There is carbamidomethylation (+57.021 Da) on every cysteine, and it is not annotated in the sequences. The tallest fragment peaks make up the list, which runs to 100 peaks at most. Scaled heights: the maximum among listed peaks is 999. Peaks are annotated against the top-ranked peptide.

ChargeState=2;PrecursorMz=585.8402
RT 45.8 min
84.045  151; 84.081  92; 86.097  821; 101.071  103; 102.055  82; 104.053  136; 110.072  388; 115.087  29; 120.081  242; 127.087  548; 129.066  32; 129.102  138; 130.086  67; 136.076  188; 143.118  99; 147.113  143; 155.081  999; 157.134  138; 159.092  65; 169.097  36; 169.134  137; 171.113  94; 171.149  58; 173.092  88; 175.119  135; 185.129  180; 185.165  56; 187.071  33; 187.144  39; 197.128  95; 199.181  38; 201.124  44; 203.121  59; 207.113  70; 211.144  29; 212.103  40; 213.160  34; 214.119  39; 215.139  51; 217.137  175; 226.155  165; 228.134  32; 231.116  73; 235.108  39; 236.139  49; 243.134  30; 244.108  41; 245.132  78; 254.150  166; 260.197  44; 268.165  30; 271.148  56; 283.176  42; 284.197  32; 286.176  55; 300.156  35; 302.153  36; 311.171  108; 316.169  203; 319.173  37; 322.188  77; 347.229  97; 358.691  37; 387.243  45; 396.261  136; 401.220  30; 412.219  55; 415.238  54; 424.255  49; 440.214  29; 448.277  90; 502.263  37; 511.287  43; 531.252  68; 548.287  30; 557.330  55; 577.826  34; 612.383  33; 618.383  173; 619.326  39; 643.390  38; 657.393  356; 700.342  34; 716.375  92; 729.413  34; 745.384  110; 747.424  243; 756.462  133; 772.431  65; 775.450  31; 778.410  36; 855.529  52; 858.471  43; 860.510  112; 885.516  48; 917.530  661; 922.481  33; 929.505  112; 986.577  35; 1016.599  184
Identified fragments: y1 (147.113), y2 (260.197), y3 (347.229), y4 (448.277), y6 (618.383), y7 (747.424), y8 (860.510), y9 (917.530), y10 (1016.599), y11^2 (557.330), b2 (155.081), b3 (254.150), b4 (311.171), b5 (424.255), y1-18 (129.102), y1-17 (130.086), y7-18 (729.413), b3-18 (236.139), a2 (127.087), a3 (226.155), a4 (283.176), a5 (396.261), int GL-28 (143.118), int PV-28 (169.134), int GL (171.113), int EG (187.071), int LT-28 (187.144), int PV (197.128), int SL (201.124), int LT (215.139), int LE (243.134), int GLE (300.156), E-18 immonium (84.045), K-17 immonium (84.081), L/I immonium (86.097), E immonium (102.055)
Putative peptide: GPVGLEGLTSLK
ID confidence: firm, 99%
Elemental formula: C52H91N13O17
Theoretical neutral mass: 1169.6656 Da
Explained intensity: 55%
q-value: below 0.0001
Protein: Gamma-glutamyl phosphate reductase (proA, Q0K710)
Neutral mass: 1169.666 Da
Stretches of unproven order: G7-L8

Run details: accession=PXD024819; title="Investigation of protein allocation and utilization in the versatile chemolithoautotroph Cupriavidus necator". The material is from Cupriavidus necator H16. Bead-beating lysis in urea/TEAB, DTT reduction, chloroacetamide alkylation, Lys-C and trypsin digestion, SPE cleanup; nanoLC C18 (50 cm) 90 min gradient on Q Exactive HF, data-dependent top-8 acquisition, label-free. The peptides result from digestion with trypsin. Mass spectrometer Q Exactive HF, fragmentation HCD.